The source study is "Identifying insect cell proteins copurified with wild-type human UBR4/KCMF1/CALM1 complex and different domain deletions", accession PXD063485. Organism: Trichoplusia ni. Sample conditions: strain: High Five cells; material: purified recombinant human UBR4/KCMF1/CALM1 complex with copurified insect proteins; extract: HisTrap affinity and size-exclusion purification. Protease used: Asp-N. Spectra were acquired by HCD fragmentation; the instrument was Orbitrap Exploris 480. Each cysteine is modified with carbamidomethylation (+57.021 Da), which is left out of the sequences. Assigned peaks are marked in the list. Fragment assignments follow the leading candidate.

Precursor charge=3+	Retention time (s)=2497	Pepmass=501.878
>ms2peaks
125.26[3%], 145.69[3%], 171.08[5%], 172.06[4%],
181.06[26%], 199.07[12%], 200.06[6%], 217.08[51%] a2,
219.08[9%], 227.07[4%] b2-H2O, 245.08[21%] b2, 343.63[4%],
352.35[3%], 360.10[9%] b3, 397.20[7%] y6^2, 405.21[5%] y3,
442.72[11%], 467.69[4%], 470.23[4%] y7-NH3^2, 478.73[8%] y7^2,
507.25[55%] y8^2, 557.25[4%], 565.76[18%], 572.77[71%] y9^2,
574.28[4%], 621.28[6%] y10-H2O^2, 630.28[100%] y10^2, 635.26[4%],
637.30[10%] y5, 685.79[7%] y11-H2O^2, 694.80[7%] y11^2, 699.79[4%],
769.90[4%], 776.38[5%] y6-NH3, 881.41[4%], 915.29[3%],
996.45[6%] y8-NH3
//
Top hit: DEDMGYRTMTRE, probability 99%
Formula: C59H94N18O24S2
Monoisotopic mass: 1502.6130 Da
Backbone bonds with an ion: 8 of 11
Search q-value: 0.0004
Order taken from the database: T8-M9, T10-E12